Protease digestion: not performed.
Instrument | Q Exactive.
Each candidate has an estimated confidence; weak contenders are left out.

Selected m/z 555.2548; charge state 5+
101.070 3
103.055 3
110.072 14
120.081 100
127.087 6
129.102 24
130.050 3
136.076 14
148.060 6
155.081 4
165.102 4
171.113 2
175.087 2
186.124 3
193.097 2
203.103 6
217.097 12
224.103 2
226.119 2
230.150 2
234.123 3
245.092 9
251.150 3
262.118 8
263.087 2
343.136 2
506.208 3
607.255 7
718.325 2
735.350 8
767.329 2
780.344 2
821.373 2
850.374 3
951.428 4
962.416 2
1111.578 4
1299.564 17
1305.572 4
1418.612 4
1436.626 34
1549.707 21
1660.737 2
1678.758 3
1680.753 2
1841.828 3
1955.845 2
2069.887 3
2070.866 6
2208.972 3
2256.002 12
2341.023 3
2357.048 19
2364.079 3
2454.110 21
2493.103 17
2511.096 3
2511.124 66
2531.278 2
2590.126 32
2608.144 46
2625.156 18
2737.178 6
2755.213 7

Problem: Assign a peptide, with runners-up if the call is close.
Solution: FNGPTGKDNYELHGYQTDKTKDDE, probability 0.99

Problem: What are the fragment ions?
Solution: 101.070 -> imm(Q), 110.072 -> imm(H), 120.081 -> imm(F), 127.087 -> int GP-CO, 130.050 -> y1-H2O, 136.076 -> imm(Y), 148.060 -> y1, 155.081 -> int GP, 186.124 -> int GK, 230.150 -> int KT, 234.123 -> a2, 245.092 -> b2-NH3, 251.150 -> int LH, 262.118 -> b2, 263.087 -> y2, 506.208 -> y4, 607.255 -> y5, 718.325 -> y6-NH3, 735.350 -> y6, 850.374 -> y7, 951.428 -> y8, 1299.564 -> y11, 1418.612 -> y12-H2O, 1436.626 -> y12, 1549.707 -> y13, 1660.737 -> y14-H2O, 1678.758 -> y14, 1841.828 -> y15, 1955.845 -> y16, 2070.866 -> y17, 2256.002 -> y19, 2357.048 -> y20, 2454.110 -> y21, 2493.103 -> b22-NH3, 2511.124 -> y22, 2608.144 -> b23-NH3, 2625.156 -> b23

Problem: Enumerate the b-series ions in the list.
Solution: b2 and b23.